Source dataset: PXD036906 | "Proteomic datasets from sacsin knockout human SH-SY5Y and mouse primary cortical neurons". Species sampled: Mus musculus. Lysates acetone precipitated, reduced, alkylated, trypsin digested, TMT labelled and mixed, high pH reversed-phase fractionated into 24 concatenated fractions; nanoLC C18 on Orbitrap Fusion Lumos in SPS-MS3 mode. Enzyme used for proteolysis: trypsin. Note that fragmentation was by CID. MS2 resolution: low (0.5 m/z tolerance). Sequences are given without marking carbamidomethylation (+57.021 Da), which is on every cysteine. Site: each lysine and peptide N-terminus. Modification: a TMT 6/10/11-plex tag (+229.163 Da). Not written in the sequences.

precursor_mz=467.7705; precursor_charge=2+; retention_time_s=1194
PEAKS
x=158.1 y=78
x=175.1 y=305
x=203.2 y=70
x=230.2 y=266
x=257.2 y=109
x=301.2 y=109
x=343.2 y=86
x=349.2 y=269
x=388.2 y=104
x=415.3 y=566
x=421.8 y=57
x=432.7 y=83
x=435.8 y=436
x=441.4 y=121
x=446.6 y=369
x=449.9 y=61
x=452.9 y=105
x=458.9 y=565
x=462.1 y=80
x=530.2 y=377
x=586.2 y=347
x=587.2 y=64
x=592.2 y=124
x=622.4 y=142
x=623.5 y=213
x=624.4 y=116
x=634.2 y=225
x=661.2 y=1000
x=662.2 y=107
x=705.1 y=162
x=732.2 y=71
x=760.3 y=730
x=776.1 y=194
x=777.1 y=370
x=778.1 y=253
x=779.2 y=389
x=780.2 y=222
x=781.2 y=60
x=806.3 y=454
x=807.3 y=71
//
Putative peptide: ASAAMVR (prob. 98%)
Formula: C36[13C]4H72N11[15N]O11S
Calculated monoisotopic mass: 933.5269 Da
Error: -0.5 ppm
Share of listed intensity explained: 40%
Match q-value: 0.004
From protein: HEAT repeat-containing protein 5B (Heatr5b, Q8C547)
Protein positions: 664-670
Precursor neutral mass: 933.526 Da
Explained peaks:
b5: 661.2
b6: 760.3
parent-H2O²⁺: 458.9
b4: 530.2
y1: 175.1
y6: 634.2
y2-NH3: 257.2
b1: 301.2
b5+i: 662.2
b2: 388.2
y1-NH3: 158.1
a6: 732.2